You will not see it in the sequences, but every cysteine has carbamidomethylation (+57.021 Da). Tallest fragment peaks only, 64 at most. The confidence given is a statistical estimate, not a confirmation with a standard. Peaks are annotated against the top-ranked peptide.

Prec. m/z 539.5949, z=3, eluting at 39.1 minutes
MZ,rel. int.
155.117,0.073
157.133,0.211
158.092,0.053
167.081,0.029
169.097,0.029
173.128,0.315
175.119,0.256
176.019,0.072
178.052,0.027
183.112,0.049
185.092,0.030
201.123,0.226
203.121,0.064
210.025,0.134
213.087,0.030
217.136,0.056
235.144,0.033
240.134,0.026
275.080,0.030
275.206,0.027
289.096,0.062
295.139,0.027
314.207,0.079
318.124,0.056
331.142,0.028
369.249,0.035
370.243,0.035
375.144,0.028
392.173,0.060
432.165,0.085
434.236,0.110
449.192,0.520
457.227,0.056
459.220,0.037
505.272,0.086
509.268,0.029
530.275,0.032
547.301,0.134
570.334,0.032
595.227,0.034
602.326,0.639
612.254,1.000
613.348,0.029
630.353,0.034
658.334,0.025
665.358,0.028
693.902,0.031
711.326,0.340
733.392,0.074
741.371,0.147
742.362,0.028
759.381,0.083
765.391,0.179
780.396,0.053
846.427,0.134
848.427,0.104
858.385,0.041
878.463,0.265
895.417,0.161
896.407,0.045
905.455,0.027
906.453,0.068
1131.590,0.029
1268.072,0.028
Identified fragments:
612.254  y_5+
449.192  y_4+
711.326  y_6+
175.119  y_1+
741.371  b_7-H2O+
432.165  y_4-NH3+
759.381  b_7+
906.453  b_8+
289.096  int CQ
392.173  y_3+
318.124  y_2-NH3+
158.092  y_1-NH3+
183.112  b_2-NH3+
858.385  y_7+
370.243  b_4+
595.227  y_5-NH3+
530.275  b_5+
275.080  int GGC
331.142  int GLC
375.144  y_3-NH3+
742.362  b_7-NH3+
240.134  b_3-NH3+
658.334  b_6+
Candidate: KAGLCQTFVYGGCR
Certainty: 0.99
Runners-up: -
Modified residues: only the fixed ones | Calculated mass: 1615.7599 Da | Backbone bonds with an ion: 9 of 13 | Observed mass: 1615.763 Da | Peptide ends: one end was not made by the enzyme | Order taken from the database: K1-L4, G12-C13

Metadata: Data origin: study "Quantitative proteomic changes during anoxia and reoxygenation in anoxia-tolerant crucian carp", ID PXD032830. The sample: organism: Carassius carassius. Protein cleavage by trypsin. Measurements were performed with Q Exactive as the instrument.